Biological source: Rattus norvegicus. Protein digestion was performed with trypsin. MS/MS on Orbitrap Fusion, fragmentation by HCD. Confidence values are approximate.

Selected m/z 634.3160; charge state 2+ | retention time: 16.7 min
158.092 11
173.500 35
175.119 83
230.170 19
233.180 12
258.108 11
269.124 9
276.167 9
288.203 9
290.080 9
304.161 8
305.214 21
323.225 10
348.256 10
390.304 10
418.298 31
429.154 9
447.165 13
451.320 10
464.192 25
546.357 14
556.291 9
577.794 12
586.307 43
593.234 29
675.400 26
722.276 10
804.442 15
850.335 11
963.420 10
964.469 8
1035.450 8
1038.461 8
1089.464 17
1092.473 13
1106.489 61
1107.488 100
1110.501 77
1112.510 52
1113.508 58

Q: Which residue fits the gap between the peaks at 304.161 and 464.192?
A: Here the gap is 160.031, a match for cysteine (C) with carbamidomethylation with its residue mass of 160.031.

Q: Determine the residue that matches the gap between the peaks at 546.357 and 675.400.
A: Spacing 129.043 -> glutamate (E), residue mass 129.043.

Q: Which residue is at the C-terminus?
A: That is arginine (R).

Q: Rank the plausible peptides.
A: [TMTpro]-LQEEC[Carbamidomethyl]ER
Match probability: 99%

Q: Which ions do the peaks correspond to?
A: y1 +R 175.119; y2 +E 304.161; y3 +C[Carbamidomethyl] 464.192; y4 +E 593.234; y5 +E 722.276; y6 +Q 850.335; b1 +[TMTpro]-L 418.298; b2 +Q 546.357; b3 +E 675.400; b4 +E 804.442; b5 +C[Carbamidomethyl] 964.469; y1-NH3 158.092; y3-NH3 447.165; a1 390.304; whole tag 305.214

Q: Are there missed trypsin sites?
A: Missed sites: 0.

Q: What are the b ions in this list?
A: b1, b2, b3, b4 and b5.

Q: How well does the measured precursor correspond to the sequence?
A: The computed m/z is 634.3172; the error is therefore -1.9 ppm.

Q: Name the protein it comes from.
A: Mitotic arrest deficient 1 like 1 (Mad1l1, A0A8I6A596), residues 613 to 619.